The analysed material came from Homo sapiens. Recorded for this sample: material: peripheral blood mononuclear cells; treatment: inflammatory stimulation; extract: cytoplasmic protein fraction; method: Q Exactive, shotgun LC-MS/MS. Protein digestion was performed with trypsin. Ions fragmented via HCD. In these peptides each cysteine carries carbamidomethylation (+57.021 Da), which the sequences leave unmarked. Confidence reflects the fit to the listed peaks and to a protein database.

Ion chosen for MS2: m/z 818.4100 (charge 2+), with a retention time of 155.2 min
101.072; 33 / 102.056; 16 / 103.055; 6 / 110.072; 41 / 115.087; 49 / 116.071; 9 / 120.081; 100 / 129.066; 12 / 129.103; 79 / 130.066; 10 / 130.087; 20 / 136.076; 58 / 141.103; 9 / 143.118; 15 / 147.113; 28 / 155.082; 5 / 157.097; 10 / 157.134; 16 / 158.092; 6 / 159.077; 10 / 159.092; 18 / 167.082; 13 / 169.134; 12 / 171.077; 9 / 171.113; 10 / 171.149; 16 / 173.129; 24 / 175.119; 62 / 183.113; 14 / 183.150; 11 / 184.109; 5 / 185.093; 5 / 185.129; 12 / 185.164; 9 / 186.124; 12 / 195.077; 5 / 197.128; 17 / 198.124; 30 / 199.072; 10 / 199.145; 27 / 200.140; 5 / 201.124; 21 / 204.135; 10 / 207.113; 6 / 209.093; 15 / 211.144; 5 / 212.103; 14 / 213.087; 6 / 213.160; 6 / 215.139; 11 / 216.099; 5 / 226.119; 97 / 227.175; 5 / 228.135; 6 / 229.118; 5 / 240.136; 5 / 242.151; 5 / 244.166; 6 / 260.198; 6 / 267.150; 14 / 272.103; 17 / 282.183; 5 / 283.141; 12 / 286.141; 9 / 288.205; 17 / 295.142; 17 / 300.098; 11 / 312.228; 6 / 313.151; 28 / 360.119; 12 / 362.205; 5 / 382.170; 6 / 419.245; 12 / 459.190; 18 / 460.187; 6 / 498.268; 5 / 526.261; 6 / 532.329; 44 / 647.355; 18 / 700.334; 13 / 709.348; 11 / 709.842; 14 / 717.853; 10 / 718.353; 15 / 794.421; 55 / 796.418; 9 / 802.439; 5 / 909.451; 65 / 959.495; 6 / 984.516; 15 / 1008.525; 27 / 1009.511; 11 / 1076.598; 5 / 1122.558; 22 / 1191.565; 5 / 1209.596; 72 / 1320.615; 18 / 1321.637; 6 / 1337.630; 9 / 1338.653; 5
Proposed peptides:
1. ISPQ[Deamidated]SNVDFDLMLR (0.80)
2. ISPQSNVDFDLMLR selected as M+1 (0.20)
A deamidated peptide is hard to tell from a heavier isotope of the unmodified one.
From protein: Methyltransferase-like 26 (METTL26, Q96S19)
Taxon: Homo sapiens
Peak annotations, assuming the first:
120.08,imm(F)
158.09,y1-17
173.13,a2
175.12,y1
183.11,b2-18
201.12,b2
288.21,y2
419.25,y3
532.33,y4
647.36,y5
709.35,b7-18
709.84,y12-17^2
718.35,y12^2
794.42,y6
909.45,y7
1008.53,y8
1122.56,y9
1209.60,y10
1320.62,y11-18
1338.65,y11